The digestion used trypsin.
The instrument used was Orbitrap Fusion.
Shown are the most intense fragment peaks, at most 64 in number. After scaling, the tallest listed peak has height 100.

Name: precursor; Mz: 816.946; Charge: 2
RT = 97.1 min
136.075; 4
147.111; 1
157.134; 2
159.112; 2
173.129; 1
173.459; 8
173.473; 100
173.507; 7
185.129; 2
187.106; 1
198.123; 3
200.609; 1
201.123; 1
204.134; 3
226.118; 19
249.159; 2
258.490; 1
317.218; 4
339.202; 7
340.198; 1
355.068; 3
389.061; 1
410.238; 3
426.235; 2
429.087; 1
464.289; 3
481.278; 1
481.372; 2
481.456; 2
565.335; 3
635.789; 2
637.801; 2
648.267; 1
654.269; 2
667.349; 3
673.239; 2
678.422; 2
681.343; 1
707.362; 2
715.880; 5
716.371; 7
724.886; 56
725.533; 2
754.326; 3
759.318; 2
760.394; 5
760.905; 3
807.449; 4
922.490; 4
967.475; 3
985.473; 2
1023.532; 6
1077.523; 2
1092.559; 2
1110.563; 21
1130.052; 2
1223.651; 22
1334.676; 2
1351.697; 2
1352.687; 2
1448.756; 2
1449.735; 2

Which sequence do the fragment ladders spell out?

The uncharged mass of the precursor at m/z 816.946 (2+) is 1631.877 Da.

The y series is read from the C-terminus and starts from water plus a proton (19.018):
y1 147.111: +128.093 = K
y2 204.134: +57.023 = G
y3 317.218: +113.084 = L/I
y4 464.289: +147.071 = F
y5 565.335: +101.046 = T
y6 678.422: +113.087 = L/I
y7 807.449: +129.027 = E
y8 922.490: +115.041 = D
y9 1023.532: +101.042 = T
y10 1110.563: +87.031 = S
y11 1223.651: +113.088 = L/I
y12 1351.697: +128.046 = Q
y13 1448.756: +97.059 = P
Step from the last y ion to MH+: 184.13 = possibly A + L/I (order not shown)

b ladder, starting at 1.007 for a proton, read from the N-terminus:
b2 185.129: +184.122 = possibly A + L/I (order not shown)
b4 410.238: +225.109 = possibly P + Q (order not shown)

The steps fix [184.122]PQLSTDELTFLGK, where a mass stands for residues that they leave open. Leu and Ile weigh the same, so both are written L.

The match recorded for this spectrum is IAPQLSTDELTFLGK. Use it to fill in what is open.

- IA: calculated 184.121, observed 184.122
The whole peptide comes to 1631.877 Da, against 1631.877 measured.

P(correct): 99%
Interpreted peaks:
m/z 147.111: y1
m/z 157.134: a2
m/z 173.129: internal LS-CO
m/z 185.129: b2
m/z 187.106: y2-NH3
m/z 198.123: internal PQ-CO
m/z 201.123: internal LS
m/z 204.134: y2
m/z 226.118: internal PQ
m/z 317.218: y3
m/z 339.202: internal PQL
m/z 410.238: b4
m/z 426.235: internal PQLS
m/z 464.289: y4
m/z 565.335: y5
m/z 667.349: y12-H2O²⁺
m/z 678.422: y6
m/z 715.880: y13-H2O²⁺
m/z 716.371: y13-NH3²⁺
m/z 724.886: y13²⁺
m/z 760.394: y14²⁺
m/z 807.449: y7
m/z 922.490: y8
m/z 1023.532: y9
m/z 1092.559: y10-H2O
m/z 1110.563: y10
m/z 1223.651: y11
m/z 1334.676: y12-NH3
m/z 1351.697: y12
m/z 1448.756: y13